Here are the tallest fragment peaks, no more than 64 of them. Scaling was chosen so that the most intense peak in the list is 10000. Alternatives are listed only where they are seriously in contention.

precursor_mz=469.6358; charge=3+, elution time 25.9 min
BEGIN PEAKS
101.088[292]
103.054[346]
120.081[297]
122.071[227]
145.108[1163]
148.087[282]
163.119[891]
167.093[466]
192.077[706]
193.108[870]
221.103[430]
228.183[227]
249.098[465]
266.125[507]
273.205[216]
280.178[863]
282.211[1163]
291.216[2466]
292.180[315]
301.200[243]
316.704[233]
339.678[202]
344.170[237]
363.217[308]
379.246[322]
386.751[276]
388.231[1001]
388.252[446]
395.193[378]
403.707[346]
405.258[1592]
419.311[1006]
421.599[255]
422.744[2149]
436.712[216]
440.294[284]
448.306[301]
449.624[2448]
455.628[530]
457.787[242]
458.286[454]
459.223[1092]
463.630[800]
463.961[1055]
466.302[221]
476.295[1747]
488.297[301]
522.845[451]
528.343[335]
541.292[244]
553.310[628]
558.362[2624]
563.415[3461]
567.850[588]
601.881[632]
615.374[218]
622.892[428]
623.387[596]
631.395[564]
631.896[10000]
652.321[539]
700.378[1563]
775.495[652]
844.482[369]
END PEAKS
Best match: [+144.1021]-FAIRPDK[+144.1021]K[+144.1021] - 0.99
Theoretical neutral mass: 1405.8771 Da
Intensity explained: 36%
Backbone bonds with an ion: 6 of 7
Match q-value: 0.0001
Protein: NADH-cytochrome b5 reductase 3 (CYB5R3, P00387)
Location: 157-164
Organism: Homo sapiens
Neutral mass: 1405.886 Da
Fragment ions: imm(F) at 120.081, cleaved tag at 145.108, y1-H2O at 273.205, y2++ at 282.211, y1 at 291.216, b1 at 292.180, b4++ at 316.704, b2 at 363.217, y4-H2O++ at 379.246, y4++ at 388.252, b6++ at 422.744, a3 at 448.306, y5-NH3++ at 457.787, b3-H2O at 458.286, precursor-H2O+++ at 463.630, precursor-NH3+++ at 463.961, y5++ at 466.302, y6++ at 522.845, y7++ at 558.362, y2 at 563.415, b4-NH3 at 615.374, y4 at 775.495, b6 at 844.482

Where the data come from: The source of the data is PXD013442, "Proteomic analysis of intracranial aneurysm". The sample was taken from Homo sapiens. Conditions of this sample: material: brain vessel tissue; groups in itraq mix: control and three intracranial aneurysm subgroups (pooled). Protein cleavage by trypsin. Acquisition details: instrument LTQ Orbitrap, fragmentation HCD.